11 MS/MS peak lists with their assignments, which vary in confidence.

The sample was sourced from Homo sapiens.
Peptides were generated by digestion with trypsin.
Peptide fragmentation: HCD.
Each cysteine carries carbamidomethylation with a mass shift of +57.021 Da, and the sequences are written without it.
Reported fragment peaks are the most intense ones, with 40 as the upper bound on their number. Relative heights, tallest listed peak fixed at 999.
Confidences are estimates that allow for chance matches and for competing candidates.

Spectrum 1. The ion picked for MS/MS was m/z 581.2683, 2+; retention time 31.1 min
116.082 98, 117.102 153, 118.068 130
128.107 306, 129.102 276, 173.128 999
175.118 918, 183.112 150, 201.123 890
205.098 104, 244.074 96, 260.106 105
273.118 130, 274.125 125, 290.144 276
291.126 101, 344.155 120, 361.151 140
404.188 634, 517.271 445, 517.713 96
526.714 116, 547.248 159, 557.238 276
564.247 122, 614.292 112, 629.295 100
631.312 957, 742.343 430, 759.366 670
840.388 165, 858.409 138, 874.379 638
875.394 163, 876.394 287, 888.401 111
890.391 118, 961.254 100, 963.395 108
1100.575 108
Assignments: y(1) at 175.118, int(MQ) at 260.106, y(2)-NH3 at 273.118, y(2) at 290.144, int(TMQ) at 361.151, y(3) at 404.188, y(4) at 517.271, y(5)-NH3 at 614.292, y(5) at 631.312, y(6)-NH3 at 742.343, y(6) at 759.366
Likeliest peptide: [+42.0106]-QTMQNLNDR, probability 99%

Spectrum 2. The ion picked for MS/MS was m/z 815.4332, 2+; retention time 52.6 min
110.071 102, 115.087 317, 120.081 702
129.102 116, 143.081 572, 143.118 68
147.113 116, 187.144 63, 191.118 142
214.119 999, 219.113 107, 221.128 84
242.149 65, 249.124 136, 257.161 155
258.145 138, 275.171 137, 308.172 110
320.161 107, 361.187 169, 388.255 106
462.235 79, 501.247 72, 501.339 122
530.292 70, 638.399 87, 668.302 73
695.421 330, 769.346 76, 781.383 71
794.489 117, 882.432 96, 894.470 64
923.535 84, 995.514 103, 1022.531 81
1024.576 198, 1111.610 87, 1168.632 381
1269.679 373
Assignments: imm H at 110.071, a(1) at 115.087, imm F at 120.081, y(1)-H2O at 129.102, b(1) at 143.081, y(1) at 147.113, int(AF-CO) at 191.118, b(2) at 214.119, int(AF) at 219.113, int(FT-CO) at 221.128, int(IQ) at 242.149, int(FT) at 249.124, y(2)-H2O at 257.161, y(2)-NH3 at 258.145, y(2) at 275.171, int(GHL) at 308.172, int(AFT) at 320.161, b(3) at 361.187, y(3) at 388.255, b(4) at 462.235, b(5)-H2O at 501.247, y(4) at 501.339, y(5) at 638.399, y(6) at 695.421, y(7) at 794.489, y(8) at 923.535, y(9) at 1024.576, y(10) at 1111.610, y(11) at 1168.632, y(12) at 1269.679
Likeliest peptide: [+43.0058]-VAFTGSTEVGHLIQK, probability 99%

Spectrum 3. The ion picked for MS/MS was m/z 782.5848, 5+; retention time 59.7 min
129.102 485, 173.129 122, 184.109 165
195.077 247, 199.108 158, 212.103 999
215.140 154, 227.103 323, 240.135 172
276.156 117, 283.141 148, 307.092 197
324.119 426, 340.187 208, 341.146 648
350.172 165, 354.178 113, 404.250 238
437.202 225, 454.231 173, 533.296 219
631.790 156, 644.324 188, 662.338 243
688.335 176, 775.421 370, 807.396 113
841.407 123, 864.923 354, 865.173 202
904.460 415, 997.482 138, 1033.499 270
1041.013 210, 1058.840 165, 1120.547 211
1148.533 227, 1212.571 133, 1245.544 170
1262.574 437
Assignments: y(1)-H2O at 129.102, a(2) at 184.109, b(2)-NH3 at 195.077, int(PE-CO) at 199.108, b(2) at 212.103, int(PE) at 227.103, y(2) at 276.156, int(PNA) at 283.141, b(3)-NH3 at 324.119, int(PEL) at 340.187, b(3) at 341.146, int(PNAA) at 354.178, y(3) at 404.250, b(4)-NH3 at 437.202, b(4) at 454.231, y(4) at 533.296, y(10)^2 at 631.790, y(5)-H2O at 644.324, y(5) at 662.338, y(11)^2 at 688.335, y(6) at 775.421, b(8) at 807.396, y(7) at 904.460, y(8) at 1033.499, y(9) at 1148.533, y(10)-NH3 at 1245.544, y(10) at 1262.574
Likeliest peptide: NPELPNAAQAQKEEQLKIDEAESLNDEELEEKEK, probability 90%

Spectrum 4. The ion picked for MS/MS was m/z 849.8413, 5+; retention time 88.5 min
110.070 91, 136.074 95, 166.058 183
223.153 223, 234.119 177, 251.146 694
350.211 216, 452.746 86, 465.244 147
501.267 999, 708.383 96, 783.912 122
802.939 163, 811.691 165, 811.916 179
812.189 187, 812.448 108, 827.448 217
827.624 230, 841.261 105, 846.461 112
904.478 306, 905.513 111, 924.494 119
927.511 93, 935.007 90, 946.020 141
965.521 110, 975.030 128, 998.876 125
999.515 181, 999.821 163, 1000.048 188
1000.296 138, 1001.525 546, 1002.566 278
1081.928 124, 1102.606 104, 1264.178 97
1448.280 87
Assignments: imm H at 110.070, imm Y at 136.074, a(2) at 223.153, b(2) at 251.146, b(3) at 350.211, y(8)^2 at 452.746, b(4) at 465.244, y(9)^2 at 501.267, y(8) at 904.478, b(26)^3 at 999.515, y(9) at 1001.525, y(10) at 1102.606
Likeliest peptide: LHVDPENFRLLGN[+0.9840]VLVCVLAHHFGKEFTPPVQAAYQK, probability 25% or LHVDPEN[+0.9840]FRLLGNVLVCVLAHHFGKEFTPPVQAAYQK, probability 20% or LHVDPENFRLLGNVLVCVLAHHFGKEFTPPVQAAYQK at M+1, probability 20%

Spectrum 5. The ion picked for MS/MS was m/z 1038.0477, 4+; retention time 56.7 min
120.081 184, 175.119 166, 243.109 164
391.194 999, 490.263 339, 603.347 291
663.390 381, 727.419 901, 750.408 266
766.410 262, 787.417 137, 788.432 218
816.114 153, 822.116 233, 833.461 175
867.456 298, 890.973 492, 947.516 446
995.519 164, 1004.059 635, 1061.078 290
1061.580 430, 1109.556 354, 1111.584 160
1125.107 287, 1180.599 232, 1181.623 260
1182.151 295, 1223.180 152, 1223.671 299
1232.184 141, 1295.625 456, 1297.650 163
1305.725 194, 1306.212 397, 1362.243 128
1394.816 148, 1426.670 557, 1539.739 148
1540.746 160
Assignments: imm F at 120.081, y(1) at 175.119, int(NQ) at 243.109, y(3) at 391.194, y(4) at 490.263, y(5) at 603.347, b(12)^2 at 663.390, b(13)^2 at 727.419, b(20)^3 at 750.408, y(6) at 766.410, b(15)^2 at 833.461, y(7) at 867.456, b(16)^2 at 890.973, b(17)^2 at 947.516, y(8) at 995.519, b(18)^2 at 1004.059, b(19)^2 at 1061.078, b(19)^2 isotope at 1061.580, y(9) at 1109.556, b(20)^2 at 1125.107, y(10) at 1180.599, b(22)-NH3^2 at 1223.671, b(22)^2 at 1232.184, y(11) at 1295.625, b(24)^2 at 1362.243, y(12) at 1426.670, y(13) at 1539.739, y(13) isotope at 1540.746
Likeliest peptide: RMTVVGRLEGLIQPDDLINQLTFIMDANQTYLVSER, probability 99%

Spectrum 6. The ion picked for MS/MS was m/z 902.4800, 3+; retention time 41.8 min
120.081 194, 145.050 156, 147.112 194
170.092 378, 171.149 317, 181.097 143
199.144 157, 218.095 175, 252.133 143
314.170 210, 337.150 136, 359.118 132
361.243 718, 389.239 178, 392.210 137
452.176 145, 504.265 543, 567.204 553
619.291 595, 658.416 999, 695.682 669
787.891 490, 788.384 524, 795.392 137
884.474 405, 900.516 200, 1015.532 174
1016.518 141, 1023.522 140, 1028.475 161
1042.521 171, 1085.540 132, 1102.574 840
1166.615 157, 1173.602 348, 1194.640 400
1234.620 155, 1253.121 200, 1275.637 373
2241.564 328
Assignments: imm F at 120.081, y(1) at 147.112, y(3) at 361.243, y(6) at 658.416, y(8) at 900.516, y(9) at 1015.532, y(10)-NH3 at 1085.540, y(10) at 1102.574, y(11) at 1173.602
Likeliest peptide: N[+0.9840]TVVPTKKSQIFSTASDNQPTVTIK, probability 65% or NTVVPTKKSQ[+0.9840]IFSTASDNQPTVTIK, probability 20%
Localization is not certain.

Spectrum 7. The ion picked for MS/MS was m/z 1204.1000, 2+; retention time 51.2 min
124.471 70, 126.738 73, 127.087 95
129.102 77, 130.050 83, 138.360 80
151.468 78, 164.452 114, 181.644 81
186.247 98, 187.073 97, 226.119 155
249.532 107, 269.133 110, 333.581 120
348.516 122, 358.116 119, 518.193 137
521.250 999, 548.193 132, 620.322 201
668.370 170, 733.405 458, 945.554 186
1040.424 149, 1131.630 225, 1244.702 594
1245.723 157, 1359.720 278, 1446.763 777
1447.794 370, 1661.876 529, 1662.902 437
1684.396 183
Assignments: int(DA) at 187.073, b(5) at 518.193, y(5) at 521.250, y(6) at 620.322, y(7) at 733.405, y(9) at 945.554, y(11) at 1131.630, y(12) at 1244.702, y(13) at 1359.720, y(14) at 1446.763, y(16) at 1661.876
Likeliest peptide: AMQ[+0.9840]DAEVSKSDIGEVILVGGMTR, probability 90%

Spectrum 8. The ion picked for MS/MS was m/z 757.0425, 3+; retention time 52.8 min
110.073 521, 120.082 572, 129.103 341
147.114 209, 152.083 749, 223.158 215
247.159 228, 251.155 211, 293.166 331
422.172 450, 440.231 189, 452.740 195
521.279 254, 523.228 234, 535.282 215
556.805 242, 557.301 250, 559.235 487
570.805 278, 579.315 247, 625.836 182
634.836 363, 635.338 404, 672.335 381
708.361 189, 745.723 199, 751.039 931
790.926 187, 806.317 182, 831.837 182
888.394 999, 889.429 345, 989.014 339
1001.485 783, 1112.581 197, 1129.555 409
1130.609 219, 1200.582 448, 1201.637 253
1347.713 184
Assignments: imm H at 110.073, imm F at 120.082, y(1)-H2O at 129.103, y(1) at 147.114, a(1) at 152.083, int(LH-CO) at 223.158, int(LH) at 251.155, b(2) at 293.166, y(3) at 422.172, b(8)-H2O^2 at 452.740, b(4) at 523.228, b(9)^2 at 535.282, y(4) at 559.235, precursor-H2O^3 at 751.039, y(7) at 888.394, y(8) at 1001.485, y(9) at 1129.555, y(10) at 1200.582
Likeliest peptide: [+42.0106]-HLDDLKGTFAQLSELHCDK, probability 90%

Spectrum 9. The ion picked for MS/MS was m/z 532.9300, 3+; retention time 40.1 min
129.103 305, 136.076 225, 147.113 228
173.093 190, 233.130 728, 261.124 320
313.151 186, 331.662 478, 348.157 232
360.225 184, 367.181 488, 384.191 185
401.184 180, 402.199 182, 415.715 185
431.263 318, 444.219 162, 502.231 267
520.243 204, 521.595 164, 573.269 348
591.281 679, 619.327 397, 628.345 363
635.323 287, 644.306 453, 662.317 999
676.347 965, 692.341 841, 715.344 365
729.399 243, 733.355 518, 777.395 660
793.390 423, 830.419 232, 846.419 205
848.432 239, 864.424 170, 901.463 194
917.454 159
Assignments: y(1)-H2O at 129.103, imm Y at 136.076, y(1) at 147.113, int(AT) at 173.093, a(2) at 233.130, b(2) at 261.124, b(3) at 348.157, y(3) at 360.225, b(4)-H2O at 401.184, y(4) at 431.263, b(5)-H2O at 502.231, b(5) at 520.243, b(6)-H2O at 573.269, b(6) at 591.281, y(7)-CH4SO at 628.345, y(6) at 635.323, b(7)-H2O at 644.306, b(7) at 662.317, y(7) at 692.341, b(8)-H2O at 715.344, b(8) at 733.355, y(8) at 793.390, y(9)-H2O at 846.419, y(9) at 864.424, y(10)-H2O at 917.454
Likeliest peptide: PYSATAAAATGGM[+15.9949]ANVK, probability 99%

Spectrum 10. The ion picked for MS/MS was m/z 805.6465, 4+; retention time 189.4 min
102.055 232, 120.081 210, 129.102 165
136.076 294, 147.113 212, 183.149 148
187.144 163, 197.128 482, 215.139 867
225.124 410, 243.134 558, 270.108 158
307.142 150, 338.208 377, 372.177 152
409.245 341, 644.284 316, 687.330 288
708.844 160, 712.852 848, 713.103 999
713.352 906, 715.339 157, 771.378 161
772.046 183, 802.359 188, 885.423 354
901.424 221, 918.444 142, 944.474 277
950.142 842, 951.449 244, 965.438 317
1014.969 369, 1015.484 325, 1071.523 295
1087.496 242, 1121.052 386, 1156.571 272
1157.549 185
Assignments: a(1) at 102.055, y(1)-H2O at 129.102, y(1) at 147.113, a(2) at 215.139, b(2)-H2O at 225.124, b(2) at 243.134, int(PGD) at 270.108, y(2) at 307.142, b(3) at 372.177, y(5) at 644.284, y(25)^4 at 712.852, y(25)^4 isotope at 713.103, y(25)^4 2nd isotope at 713.352, y(19)^3 at 771.378, y(7) at 885.423, y(25)^3 at 950.142, y(15)^2 at 965.438, y(16)^2 at 1014.969, y(17)^2 at 1071.523, y(18)^2 at 1121.052, y(19)^2 at 1156.571
Likeliest peptide: ELEPGDGPIAVIVCPTRELCQQIHAECK, probability 90%

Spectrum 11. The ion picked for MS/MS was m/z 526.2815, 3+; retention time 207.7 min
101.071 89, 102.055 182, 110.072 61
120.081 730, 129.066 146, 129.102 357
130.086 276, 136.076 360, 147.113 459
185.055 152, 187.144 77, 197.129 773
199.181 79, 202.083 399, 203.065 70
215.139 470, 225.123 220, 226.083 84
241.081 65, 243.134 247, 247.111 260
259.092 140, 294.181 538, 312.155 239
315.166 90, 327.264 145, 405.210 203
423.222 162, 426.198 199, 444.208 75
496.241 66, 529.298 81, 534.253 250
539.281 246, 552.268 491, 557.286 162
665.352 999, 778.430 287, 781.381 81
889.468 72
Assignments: imm Q at 101.071, a(1) at 102.055, imm F at 120.081, y(1)-H2O at 129.102, y(1)-NH3 at 130.086, y(1) at 147.113, int(SN) at 202.083, a(2) at 215.139, b(2)-H2O at 225.123, int(EE-H2O) at 241.081, b(2) at 243.134, int(EE) at 259.092, y(2) at 294.181, b(3)-H2O at 312.155, int(ISN) at 315.166, y(3)-H2O at 405.210, y(3) at 423.222, b(4)-H2O at 426.198, b(4) at 444.208, a(5) at 529.298, y(4)-H2O at 534.253, b(5)-H2O at 539.281, y(4) at 552.268, b(5) at 557.286, y(5) at 665.352, y(6) at 778.430, b(7)-H2O at 781.381, y(7)-NH3 at 889.468
Likeliest peptide: EISNLNQLIEEFK, probability 99%